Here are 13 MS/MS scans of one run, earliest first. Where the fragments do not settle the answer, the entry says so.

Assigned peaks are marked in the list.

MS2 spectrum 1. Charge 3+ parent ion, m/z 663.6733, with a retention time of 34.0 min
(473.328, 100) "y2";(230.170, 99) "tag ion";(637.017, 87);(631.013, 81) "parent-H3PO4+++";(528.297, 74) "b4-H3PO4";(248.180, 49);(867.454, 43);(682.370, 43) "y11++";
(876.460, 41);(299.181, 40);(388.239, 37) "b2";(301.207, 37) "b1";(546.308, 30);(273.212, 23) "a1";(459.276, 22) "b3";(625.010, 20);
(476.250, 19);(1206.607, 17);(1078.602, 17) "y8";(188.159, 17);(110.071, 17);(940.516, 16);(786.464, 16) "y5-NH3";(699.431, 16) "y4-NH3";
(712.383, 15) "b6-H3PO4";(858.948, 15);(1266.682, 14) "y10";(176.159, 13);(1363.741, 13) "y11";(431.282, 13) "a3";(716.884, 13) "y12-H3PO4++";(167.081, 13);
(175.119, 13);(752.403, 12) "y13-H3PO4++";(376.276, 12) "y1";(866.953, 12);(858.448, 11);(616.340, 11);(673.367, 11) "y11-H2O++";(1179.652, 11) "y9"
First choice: [TMT6plex]-ASAS[Phospho]PSTSSTSSRPK[TMT6plex]
Confidence: medium
Other candidates: [TMT6plex]-ASASPS[Phospho]TSSTSSRPK[TMT6plex], very low

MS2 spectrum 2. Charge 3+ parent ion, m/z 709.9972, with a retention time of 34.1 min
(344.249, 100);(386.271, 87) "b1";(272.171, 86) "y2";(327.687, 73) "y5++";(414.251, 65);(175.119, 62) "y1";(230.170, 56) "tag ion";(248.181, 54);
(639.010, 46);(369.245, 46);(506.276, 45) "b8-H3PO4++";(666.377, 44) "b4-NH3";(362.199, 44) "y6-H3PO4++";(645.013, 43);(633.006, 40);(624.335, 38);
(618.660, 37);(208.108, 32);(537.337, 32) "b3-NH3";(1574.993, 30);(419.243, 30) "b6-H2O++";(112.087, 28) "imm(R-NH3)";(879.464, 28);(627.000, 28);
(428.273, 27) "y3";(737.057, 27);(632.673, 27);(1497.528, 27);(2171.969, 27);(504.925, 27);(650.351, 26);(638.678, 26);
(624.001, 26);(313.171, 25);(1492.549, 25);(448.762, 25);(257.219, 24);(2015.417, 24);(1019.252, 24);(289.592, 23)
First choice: [TMT6plex]-RPAEATSS[Phospho]PTS[Phospho]PERPR
Confidence: low
Other candidates: [TMT6plex]-RPAEAT[Phospho]SSPTS[Phospho]PERPR, very low

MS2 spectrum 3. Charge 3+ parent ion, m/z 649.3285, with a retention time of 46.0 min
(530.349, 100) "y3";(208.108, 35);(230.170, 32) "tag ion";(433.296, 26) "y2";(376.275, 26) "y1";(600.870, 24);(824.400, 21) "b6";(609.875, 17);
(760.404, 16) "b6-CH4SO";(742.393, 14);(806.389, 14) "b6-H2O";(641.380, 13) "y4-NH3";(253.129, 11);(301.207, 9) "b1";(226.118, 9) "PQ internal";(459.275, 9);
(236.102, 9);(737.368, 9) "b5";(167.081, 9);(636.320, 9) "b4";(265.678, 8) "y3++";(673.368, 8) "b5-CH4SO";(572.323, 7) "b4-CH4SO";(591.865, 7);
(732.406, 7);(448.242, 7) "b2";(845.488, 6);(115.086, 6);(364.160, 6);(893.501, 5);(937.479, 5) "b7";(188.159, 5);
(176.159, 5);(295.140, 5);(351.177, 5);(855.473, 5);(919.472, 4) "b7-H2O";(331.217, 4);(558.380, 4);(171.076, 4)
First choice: [TMT6plex]-AM[Oxidation]STTSISS[Phospho]PQPGK[TMT6plex]
Confidence: medium
Other candidates: [TMT6plex]-AM[Oxidation]STTSIS[Phospho]SPQPGK[TMT6plex], very low

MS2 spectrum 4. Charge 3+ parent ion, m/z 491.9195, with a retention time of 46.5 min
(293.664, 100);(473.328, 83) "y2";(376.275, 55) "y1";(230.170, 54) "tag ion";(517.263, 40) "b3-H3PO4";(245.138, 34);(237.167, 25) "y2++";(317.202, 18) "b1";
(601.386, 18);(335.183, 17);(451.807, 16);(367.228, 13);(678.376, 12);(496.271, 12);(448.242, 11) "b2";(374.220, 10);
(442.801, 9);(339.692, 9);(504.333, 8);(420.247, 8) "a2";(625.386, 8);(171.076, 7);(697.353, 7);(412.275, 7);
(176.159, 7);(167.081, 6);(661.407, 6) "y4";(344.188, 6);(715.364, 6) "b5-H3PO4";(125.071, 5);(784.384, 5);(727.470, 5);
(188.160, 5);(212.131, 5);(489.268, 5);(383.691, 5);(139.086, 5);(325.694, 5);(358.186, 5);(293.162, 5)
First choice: [TMT6plex]-SMS[Phospho]PTSTPK[TMT6plex]
Confidence: high
PTMs: a TMT 6/10/11-plex tag on the N-terminus, phosphorylation on S3 and a TMT 6/10/11-plex tag on K9

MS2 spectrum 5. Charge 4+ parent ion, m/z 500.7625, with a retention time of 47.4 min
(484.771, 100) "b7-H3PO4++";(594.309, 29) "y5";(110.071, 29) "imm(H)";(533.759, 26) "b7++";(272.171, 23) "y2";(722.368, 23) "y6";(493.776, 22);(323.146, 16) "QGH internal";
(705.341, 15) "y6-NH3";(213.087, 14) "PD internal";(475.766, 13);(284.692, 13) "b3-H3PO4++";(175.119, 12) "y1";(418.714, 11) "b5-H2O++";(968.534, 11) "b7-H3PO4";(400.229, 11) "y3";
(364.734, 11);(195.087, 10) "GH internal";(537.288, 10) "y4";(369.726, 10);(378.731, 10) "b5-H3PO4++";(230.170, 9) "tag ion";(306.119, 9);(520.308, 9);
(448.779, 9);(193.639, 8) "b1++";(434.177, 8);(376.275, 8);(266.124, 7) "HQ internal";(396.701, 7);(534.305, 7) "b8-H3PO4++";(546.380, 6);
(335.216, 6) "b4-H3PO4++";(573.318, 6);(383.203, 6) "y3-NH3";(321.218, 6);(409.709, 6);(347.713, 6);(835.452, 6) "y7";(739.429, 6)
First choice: [TMT6plex]-RLS[Phospho]TSPDVIQGHQPR
Confidence: fairly high
Other candidates: [TMT6plex]-RLST[Phospho]SPDVIQGHQPR, very low
PTMs: a TMT 6/10/11-plex tag on the N-terminus and phosphorylation on S3

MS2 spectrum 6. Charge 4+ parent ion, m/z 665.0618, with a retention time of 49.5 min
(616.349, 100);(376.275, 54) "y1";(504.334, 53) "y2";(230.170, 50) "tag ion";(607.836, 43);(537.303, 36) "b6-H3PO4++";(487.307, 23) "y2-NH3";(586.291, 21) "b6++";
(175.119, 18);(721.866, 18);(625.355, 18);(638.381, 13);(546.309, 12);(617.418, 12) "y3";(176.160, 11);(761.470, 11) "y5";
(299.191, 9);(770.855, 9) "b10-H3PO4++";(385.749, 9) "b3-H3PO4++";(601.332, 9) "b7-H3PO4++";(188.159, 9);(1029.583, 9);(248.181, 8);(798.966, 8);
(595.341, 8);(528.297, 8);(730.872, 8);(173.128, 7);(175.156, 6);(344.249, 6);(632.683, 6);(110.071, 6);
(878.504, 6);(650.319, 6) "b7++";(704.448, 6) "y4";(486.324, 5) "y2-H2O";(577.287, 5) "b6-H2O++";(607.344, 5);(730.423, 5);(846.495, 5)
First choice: [TMT6plex]-K[TMT6plex]NS[Phospho]STDQGS[Phospho]DEEGSLQK[TMT6plex]
Confidence: medium
Other candidates: [TMT6plex]-K[TMT6plex]NSS[Phospho]TDQGS[Phospho]DEEGSLQK[TMT6plex], very low; [TMT6plex]-K[TMT6plex]NSST[Phospho]DQGS[Phospho]DEEGSLQK[TMT6plex], very low

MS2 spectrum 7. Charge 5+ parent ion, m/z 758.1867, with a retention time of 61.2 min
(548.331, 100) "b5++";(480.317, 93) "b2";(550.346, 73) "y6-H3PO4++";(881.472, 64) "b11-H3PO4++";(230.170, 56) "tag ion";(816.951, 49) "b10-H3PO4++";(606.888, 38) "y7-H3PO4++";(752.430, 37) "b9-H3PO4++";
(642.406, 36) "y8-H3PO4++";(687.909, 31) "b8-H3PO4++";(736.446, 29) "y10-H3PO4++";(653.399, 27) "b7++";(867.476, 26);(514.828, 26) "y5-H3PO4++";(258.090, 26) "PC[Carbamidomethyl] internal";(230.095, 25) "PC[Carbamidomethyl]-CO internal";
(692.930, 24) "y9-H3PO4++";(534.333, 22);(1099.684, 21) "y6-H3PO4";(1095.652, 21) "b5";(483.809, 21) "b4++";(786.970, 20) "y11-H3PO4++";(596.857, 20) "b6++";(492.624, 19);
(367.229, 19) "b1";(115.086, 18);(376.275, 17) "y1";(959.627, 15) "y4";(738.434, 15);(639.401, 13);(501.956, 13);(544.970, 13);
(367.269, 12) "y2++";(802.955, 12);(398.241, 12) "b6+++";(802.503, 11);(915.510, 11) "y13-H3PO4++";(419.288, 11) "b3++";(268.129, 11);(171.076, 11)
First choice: [TMT6plex]-HIK[TMT6plex]EEPLS[Phospho]EEEPC[Carbamidomethyl]TSTAIAS[Phospho]PEK[TMT6plex]K[TMT6plex]
Confidence: high
PTMs: a TMT 6/10/11-plex tag on the N-terminus, a TMT 6/10/11-plex tag on K3, phosphorylation on S8, carbamidomethylation on C13, phosphorylation on S20, a TMT 6/10/11-plex tag on K23 and a TMT 6/10/11-plex tag on K24

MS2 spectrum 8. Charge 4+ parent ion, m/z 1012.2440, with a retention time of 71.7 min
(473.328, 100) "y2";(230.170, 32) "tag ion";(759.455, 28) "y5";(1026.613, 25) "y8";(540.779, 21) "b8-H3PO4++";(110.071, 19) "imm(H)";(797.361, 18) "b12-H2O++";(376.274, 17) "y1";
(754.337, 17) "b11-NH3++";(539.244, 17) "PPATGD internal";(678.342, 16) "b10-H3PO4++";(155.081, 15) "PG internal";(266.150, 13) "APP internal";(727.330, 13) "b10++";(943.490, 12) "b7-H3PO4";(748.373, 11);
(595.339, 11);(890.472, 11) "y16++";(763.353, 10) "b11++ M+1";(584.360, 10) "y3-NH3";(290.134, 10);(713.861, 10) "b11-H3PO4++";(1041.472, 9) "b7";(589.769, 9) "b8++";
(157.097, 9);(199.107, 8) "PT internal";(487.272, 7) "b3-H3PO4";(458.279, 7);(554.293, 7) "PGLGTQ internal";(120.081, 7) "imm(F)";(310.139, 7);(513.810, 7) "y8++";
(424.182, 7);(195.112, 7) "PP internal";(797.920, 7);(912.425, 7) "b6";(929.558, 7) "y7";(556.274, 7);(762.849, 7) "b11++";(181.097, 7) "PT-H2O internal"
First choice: [TMT6plex]-TS[Phospho]SVVEEHFQASVSPTEAAPPATGDQSPGLGTQPK[TMT6plex]
Confidence: very low
Other candidates: [TMT6plex]-TSS[Phospho]VVEEHFQASVSPTEAAPPATGDQSPGLGTQPK[TMT6plex], very low; [TMT6plex]-T[Phospho]SSVVEEHFQASVSPTEAAPPATGDQSPGLGTQPK[TMT6plex], very low

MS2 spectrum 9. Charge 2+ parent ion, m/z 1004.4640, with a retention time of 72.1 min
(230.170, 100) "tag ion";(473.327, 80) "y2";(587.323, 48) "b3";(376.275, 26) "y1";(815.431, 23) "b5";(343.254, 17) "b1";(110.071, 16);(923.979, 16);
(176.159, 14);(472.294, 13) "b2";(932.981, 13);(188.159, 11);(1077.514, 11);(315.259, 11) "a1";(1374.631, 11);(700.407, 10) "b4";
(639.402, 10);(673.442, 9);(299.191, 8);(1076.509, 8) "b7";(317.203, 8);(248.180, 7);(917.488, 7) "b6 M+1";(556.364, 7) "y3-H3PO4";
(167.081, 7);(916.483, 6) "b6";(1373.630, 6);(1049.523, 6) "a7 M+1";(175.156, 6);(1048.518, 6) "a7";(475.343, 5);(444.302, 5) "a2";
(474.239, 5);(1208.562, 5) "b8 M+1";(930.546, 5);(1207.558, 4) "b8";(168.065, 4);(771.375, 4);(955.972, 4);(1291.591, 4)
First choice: [TMT6plex]-LEDLDTC[Carbamidomethyl]MM[Oxidation]T[Phospho]PK[TMT6plex]
Confidence: fairly high
Other candidates: [TMT6plex]-LEDLDTC[Carbamidomethyl]M[Oxidation]MT[Phospho]PK[TMT6plex], very low
PTMs: a TMT 6/10/11-plex tag on the N-terminus, carbamidomethylation on C7, oxidation on M9, phosphorylation on T10 and a TMT 6/10/11-plex tag on K12

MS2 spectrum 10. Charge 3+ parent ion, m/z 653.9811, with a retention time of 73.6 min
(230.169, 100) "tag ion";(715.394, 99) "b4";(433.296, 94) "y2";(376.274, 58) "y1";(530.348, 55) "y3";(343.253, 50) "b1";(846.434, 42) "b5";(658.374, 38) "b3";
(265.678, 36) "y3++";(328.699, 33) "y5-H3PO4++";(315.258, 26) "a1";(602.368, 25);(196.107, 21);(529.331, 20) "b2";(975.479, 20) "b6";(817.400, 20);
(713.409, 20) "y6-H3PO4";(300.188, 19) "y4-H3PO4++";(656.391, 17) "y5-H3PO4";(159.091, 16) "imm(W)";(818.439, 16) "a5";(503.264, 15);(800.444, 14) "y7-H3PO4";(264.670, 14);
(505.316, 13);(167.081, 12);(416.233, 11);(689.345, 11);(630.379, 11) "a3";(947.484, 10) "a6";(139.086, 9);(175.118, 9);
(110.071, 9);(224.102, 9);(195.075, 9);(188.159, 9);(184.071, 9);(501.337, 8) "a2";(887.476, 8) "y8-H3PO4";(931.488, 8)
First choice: [TMT6plex]-IWEGMESSGGS[Phospho]PGK[TMT6plex]
Confidence: high
PTMs: a TMT 6/10/11-plex tag on the N-terminus, phosphorylation on S11 and a TMT 6/10/11-plex tag on K14

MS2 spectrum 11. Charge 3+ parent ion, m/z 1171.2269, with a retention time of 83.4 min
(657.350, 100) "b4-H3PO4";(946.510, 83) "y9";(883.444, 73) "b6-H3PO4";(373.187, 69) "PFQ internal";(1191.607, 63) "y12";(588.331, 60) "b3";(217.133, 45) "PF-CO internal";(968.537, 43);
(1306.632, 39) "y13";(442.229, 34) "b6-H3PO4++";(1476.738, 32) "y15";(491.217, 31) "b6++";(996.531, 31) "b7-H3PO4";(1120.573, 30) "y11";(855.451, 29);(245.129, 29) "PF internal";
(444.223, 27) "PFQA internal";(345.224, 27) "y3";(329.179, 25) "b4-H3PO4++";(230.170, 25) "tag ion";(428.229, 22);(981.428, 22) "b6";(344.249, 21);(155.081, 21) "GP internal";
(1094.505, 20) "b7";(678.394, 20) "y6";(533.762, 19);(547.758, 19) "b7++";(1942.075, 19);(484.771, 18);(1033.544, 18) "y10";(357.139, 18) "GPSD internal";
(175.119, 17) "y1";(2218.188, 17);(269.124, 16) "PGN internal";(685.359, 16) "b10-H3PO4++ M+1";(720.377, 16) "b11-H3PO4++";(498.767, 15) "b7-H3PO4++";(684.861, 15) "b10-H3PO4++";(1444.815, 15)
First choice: [TMT6plex]-RSDS[Phospho]PEIPFQAAAGPSDGLDASSPGNSFVGLR
Confidence: fairly high
PTMs: a TMT 6/10/11-plex tag on the N-terminus and phosphorylation on S4

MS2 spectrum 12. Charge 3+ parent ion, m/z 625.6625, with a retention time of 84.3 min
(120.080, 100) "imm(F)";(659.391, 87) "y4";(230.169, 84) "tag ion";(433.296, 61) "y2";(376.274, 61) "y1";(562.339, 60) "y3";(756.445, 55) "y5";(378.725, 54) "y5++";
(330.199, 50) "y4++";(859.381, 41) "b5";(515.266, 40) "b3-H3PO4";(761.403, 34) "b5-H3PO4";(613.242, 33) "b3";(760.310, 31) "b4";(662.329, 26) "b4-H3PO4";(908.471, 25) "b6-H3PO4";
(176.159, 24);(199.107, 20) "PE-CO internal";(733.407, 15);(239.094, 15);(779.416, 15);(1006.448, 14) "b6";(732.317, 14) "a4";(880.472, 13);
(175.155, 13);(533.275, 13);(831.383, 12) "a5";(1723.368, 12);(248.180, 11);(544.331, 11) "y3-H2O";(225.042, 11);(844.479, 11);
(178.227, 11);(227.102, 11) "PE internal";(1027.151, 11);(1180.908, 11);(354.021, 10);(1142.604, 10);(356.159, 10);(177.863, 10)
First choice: [TMT6plex]-ST[Phospho]DFVFIPPEGK[TMT6plex]
Confidence: medium
Other candidates: [TMT6plex]-S[Phospho]TDFVFIPPEGK[TMT6plex], very low

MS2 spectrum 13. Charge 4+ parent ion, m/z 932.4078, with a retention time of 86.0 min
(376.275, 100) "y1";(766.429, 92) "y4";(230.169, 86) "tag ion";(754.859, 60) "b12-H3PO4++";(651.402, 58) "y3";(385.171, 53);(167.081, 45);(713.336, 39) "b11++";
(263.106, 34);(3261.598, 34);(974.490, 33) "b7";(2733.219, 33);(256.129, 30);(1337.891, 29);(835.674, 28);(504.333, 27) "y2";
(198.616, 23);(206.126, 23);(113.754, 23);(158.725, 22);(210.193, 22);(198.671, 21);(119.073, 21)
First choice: [TMT6plex]-VLSGNC[Carbamidomethyl]NHQEGT[Phospho]SSDDELPS[Phospho]AEMIDFQK[TMT6plex]
Confidence: very low
Other candidates: [TMT6plex]-VLSGNC[Carbamidomethyl]NHQEGT[Phospho]SS[Phospho]DDELPSAEMIDFQK[TMT6plex], very low; [TMT6plex]-VLSGNC[Carbamidomethyl]NHQEGT[Phospho]S[Phospho]SDDELPSAEMIDFQK[TMT6plex], very low; [TMT6plex]-VLSGNC[Carbamidomethyl]NHQEGTSS[Phospho]DDELPS[Phospho]AEMIDFQK[TMT6plex], very low

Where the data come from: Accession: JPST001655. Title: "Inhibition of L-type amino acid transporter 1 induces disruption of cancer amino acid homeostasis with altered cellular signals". In terms of species, the sample is from Homo sapiens. Peptides were produced with trypsin as the protease. The instrument in this experiment was Q Exactive.